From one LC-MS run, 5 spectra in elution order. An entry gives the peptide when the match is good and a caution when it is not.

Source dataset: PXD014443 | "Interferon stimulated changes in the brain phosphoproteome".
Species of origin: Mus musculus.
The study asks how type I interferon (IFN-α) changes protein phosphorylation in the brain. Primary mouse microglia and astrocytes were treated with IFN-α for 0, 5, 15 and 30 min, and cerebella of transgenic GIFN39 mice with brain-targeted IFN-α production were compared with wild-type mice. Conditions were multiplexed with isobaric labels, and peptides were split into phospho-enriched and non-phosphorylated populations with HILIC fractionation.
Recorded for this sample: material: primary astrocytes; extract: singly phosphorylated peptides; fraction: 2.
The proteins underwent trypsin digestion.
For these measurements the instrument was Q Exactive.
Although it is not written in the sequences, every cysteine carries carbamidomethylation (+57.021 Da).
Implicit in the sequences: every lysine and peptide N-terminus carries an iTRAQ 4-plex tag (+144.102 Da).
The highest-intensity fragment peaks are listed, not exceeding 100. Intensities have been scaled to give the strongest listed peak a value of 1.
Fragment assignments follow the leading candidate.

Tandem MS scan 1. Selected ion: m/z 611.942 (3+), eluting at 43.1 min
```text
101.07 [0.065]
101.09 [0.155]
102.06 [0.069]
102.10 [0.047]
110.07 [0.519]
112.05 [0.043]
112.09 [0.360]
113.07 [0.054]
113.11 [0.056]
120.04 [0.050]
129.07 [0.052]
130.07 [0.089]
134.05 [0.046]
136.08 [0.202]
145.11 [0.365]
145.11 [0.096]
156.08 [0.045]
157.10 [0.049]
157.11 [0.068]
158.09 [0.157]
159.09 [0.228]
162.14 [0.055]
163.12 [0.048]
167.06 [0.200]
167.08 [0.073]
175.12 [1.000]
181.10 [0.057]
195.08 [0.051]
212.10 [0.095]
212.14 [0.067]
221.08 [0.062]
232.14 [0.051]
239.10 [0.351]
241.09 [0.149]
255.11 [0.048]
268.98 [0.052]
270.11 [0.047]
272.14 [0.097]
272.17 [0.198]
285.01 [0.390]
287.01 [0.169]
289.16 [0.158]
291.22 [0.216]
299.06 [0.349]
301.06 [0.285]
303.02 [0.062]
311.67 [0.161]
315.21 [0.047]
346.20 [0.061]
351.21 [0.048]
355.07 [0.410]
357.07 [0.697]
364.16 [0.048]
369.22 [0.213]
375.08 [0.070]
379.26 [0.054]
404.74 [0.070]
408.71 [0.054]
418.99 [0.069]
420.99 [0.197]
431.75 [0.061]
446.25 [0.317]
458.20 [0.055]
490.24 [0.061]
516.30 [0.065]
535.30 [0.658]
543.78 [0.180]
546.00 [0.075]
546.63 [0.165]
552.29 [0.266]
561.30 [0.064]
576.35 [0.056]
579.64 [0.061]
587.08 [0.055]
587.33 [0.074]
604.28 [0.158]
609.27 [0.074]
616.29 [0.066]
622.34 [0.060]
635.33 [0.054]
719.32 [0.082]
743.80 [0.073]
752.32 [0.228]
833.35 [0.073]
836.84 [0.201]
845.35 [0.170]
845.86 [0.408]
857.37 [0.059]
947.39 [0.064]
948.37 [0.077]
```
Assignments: y1 at 175.12, y2 at 289.16, y4 at 490.24, y5 at 604.28, y7 at 833.35, y8 at 948.37, y13++ at 752.32, b4 at 616.29, y1-H2O at 157.11, y1-NH3 at 158.09, y2-NH3 at 272.14, y13-NH3++ at 743.80, imm(R-NH3) at 112.09, imm(W) at 159.09, intact tag at 145.11
Likeliest peptide: WGNNNRDNN(+0.98)NSNNR
Est. probability: 85%
Next best: WGNNNRDN(+0.98)NNSNNR 5%
The doubt is over which residue is modified.
Intensity explained: 24%
Measured neutral mass: 1832.804 Da
Order taken from the database: G2-N4, N5-R6, N8-N9, S11-N12

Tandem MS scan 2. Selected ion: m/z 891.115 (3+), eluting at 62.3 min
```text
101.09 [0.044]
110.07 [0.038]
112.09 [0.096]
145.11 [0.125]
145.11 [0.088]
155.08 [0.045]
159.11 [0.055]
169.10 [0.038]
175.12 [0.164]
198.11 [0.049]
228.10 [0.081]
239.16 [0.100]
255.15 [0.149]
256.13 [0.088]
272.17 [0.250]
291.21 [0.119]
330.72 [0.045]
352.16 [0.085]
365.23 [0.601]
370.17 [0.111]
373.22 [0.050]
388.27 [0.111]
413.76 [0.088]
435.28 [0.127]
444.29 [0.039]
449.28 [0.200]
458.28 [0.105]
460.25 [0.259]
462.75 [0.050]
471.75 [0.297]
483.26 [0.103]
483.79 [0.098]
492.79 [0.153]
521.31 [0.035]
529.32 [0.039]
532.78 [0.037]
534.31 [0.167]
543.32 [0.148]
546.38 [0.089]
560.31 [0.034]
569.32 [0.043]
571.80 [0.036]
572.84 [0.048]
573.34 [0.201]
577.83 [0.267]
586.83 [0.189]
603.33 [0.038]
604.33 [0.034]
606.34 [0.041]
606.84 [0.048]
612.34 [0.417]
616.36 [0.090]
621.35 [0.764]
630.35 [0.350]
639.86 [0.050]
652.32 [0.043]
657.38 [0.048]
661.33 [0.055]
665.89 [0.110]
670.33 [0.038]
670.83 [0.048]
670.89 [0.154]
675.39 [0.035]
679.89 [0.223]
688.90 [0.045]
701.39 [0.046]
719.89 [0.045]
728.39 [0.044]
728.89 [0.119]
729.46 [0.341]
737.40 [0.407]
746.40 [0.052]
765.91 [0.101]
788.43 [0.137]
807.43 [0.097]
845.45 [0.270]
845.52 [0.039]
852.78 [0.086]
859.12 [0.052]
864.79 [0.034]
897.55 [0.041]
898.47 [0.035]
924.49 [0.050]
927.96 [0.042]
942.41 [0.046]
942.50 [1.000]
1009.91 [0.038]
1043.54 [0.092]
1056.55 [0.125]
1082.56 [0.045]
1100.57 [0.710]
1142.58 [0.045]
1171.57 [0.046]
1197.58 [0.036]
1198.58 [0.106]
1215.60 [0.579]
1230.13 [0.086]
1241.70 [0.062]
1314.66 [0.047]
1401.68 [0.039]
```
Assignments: y1 at 175.12, y2 at 272.17, y3 at 373.22, y4 at 460.25, y5 at 573.34, y6 at 701.39, y7 at 788.43, y8 at 845.45, y9 at 942.50, y9++ at 471.75, y10 at 1043.54, y11 at 1100.57, y12 at 1215.60, y13 at 1314.66, y14 at 1401.68, b3++ at 330.72, b5 at 924.49, b5++ at 462.75, b7 at 1082.56, y2-NH3 at 255.15, y12-H2O at 1197.58, y12-NH3 at 1198.58, b4-H3PO4 at 729.46, b4-H3PO4++ at 365.23, b5-H3PO4++ at 413.76, b6-H3PO4 at 897.55, b6-H3PO4++ at 449.28, b7-H3PO4++ at 492.79, b7-H2O++ at 532.78, b8-H3PO4++ at 543.32, b9-H3PO4++ at 586.83, b10-H3PO4++ at 630.35, b10-H2O++ at 670.33, b10-NH3++ at 670.83, b11-H3PO4++ at 679.89, b12-H3PO4++ at 737.40, b13-H3PO4++ at 765.91, internal PG at 155.08, internal PA at 169.10, internal PAS at 256.13, internal PGSQ at 370.17, internal PGSQL at 483.26, imm(R-NH3) at 112.09, intact tag at 145.11
Likeliest peptide: RSKS(+79.97)PASTSSVN(+0.98)GTPGSQLSTPR
Est. probability: 90%
Intensity explained: 62%
Measured neutral mass: 2670.323 Da
Order taken from the database: R1-K3, S4-P5, A6-S7, T8-S9

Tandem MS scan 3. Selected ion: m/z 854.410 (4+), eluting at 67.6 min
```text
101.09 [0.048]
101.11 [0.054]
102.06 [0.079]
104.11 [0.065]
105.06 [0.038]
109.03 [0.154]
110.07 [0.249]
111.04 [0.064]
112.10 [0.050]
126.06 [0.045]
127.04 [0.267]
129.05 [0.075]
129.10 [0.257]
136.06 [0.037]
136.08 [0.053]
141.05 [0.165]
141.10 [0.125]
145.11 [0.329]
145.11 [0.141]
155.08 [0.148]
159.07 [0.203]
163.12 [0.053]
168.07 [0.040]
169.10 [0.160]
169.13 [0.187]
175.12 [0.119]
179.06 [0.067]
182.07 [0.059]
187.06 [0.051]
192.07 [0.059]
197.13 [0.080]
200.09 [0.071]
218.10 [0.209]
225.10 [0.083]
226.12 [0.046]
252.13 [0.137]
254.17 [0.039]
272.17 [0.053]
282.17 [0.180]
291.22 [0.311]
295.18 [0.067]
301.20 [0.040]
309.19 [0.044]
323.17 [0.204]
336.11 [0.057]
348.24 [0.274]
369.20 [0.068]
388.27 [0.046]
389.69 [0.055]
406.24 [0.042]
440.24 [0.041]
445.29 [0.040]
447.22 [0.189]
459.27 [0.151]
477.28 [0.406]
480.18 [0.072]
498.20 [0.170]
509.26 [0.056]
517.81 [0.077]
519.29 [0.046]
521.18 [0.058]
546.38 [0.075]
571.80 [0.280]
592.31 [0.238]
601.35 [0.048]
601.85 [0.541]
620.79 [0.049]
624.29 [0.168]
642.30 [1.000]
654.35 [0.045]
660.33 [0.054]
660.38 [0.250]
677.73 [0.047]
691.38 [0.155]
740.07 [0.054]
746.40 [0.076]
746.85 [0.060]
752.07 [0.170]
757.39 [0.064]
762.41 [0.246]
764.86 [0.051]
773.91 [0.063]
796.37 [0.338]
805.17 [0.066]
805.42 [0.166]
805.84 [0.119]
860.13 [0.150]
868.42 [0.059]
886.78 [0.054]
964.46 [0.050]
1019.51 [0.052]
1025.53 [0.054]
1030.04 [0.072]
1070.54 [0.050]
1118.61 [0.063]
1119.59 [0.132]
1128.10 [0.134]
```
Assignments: y1 at 291.22, y2 at 348.24, y3 at 477.28, y4 at 592.31, y5 at 691.38, y6 at 762.41, y7++ at 517.81, y9++ at 601.85, b1 at 282.17, b2 at 369.20, b3 at 440.24, b5 at 642.30, b7 at 796.37, b8++ at 447.22, b9 at 964.46, b17+++ at 624.29, y3-H2O at 459.27, b4-H2O at 509.26, b7-H2O++ at 389.69, a1 at 254.17, internal PA-CO at 141.10, internal PG at 155.08, internal PA at 169.10, internal PV-CO at 169.13, internal PV at 197.13, internal GPA at 226.12, internal PGP at 252.13, internal PGPA at 323.17, internal PGPAPV at 519.29, imm(E) at 102.06, imm(H) at 110.07, intact tag at 145.11
Likeliest peptide: HSASDPGPAPVVNSSS(+79.97)RSSS(+79.97)PAKAVDEGK at M+1
Est. probability: 15%
Next best: HSASDPGPAPVVNSS(+79.97)SRSSS(+79.97)PAKAVDEGK at M+1 15%; HSASDPGPAPVVNSSSRS(+79.97)SS(+79.97)PAKAVDEGK at M+1 15%; HSASDPGPAPVVNS(+79.97)SSRSSS(+79.97)PAKAVDEGK at M+1 15%
The doubt is over which residue is modified.
Measured neutral mass: 3413.611 Da (M+1 peak)

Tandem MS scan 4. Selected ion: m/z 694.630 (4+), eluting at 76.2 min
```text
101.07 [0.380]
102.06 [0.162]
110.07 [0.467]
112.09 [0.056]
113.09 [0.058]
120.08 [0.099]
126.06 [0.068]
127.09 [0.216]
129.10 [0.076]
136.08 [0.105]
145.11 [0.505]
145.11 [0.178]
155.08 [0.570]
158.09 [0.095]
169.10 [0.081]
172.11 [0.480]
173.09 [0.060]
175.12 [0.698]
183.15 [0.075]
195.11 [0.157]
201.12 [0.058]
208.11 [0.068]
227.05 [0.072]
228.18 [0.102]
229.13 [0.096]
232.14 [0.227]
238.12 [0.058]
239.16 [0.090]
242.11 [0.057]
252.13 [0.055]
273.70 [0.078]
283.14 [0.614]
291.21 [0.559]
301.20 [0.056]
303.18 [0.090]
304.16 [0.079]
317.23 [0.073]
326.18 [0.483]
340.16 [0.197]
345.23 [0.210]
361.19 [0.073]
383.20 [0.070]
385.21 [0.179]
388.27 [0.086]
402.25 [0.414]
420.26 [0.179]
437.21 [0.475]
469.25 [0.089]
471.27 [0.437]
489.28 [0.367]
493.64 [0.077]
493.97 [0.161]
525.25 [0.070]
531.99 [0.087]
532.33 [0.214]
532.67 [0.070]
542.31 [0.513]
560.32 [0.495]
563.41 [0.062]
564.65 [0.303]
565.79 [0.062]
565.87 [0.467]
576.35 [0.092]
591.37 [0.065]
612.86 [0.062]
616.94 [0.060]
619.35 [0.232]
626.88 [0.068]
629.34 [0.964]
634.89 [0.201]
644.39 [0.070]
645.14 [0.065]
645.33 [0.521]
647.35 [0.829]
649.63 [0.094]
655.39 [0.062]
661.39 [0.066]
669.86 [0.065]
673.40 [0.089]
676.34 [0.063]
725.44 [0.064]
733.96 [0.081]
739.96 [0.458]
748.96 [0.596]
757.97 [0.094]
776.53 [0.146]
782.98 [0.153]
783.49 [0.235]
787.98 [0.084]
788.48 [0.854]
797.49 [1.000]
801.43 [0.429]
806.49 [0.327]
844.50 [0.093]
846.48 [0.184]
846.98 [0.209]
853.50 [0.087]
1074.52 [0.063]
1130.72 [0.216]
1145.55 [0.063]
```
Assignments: y1 at 291.21, y2 at 563.41, y5 at 776.53, y8 at 1130.72, y8++ at 565.87, y13++ at 846.48, y13+++ at 564.65, b1 at 232.14, b2 at 345.23, b3 at 402.25, b4 at 489.28, b5 at 560.32, b6 at 647.35, b8 at 801.43, y2-NH3++ at 273.70, y12-H3PO4++ at 748.96, y13-H3PO4++ at 797.49, b4-H2O at 471.27, b5-H2O at 542.31, b6-H2O at 629.34, a2 at 317.23, a5 at 532.33, a6 at 619.35, internal SPG at 242.11, internal PGP at 252.13, internal PGQ at 283.14, internal GPGQ at 340.16, internal PGPGQ at 437.21, imm(Q) at 101.07, imm(R-NH3) at 112.09, intact tag at 145.11, y13++ 13C at 846.98
Likeliest peptide: SIGSASPGPGQPPLSS(+79.97)PTRGGVKK at M+1
Est. probability: 75%
Next best: SIGSASPGPGQPPLS(+79.97)SPTRGGVKK at M+1 20%
The doubt is over which residue is modified.
Measured neutral mass: 2774.491 Da (M+1 peak)

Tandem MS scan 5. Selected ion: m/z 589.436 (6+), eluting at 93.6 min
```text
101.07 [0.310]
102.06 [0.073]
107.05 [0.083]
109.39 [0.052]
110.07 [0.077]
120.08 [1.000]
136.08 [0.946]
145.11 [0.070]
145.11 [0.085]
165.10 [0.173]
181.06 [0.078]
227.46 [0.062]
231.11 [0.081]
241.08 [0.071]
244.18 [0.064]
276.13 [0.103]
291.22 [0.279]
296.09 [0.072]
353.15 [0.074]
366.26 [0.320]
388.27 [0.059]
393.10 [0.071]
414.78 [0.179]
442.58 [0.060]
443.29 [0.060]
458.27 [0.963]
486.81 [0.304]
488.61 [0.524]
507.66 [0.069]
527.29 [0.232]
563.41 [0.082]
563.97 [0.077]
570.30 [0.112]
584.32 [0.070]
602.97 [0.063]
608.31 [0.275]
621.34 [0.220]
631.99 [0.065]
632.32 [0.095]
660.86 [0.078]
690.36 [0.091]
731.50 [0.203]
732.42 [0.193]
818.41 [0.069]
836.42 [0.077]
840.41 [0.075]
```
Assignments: y1 at 291.22, y2 at 563.41, y4 at 731.50, y4++ at 366.26, y5++ at 414.78, y6++ at 443.29, y7++ at 486.81, y11++ at 732.42, y11+++ at 488.61, y14+++ at 608.31, y15+++ at 631.99, b1 at 244.18, b3 at 458.27, b4 at 621.34, b6 at 836.42, b5-H2O at 690.36, b6-H2O at 818.41, internal QF at 276.13, imm(Q) at 101.07, imm(E) at 102.06, imm(F) at 120.08, imm(Y) at 136.08, intact tag at 145.11, y15+++ 13C at 632.32
Likeliest peptide: VVDYSQFQES(+79.97)DDADEDYGRDSGPPAKK at M+1
Est. probability: 55%
Next best: VVDYS(+79.97)QFQESDDADEDYGRDSGPPAKK at M+1 25%; VVDYSQFQ(+0.98)ES(+79.97)DDADEDYGRDSGPPAKK 15%
Measured neutral mass: 3530.572 Da (M+1 peak)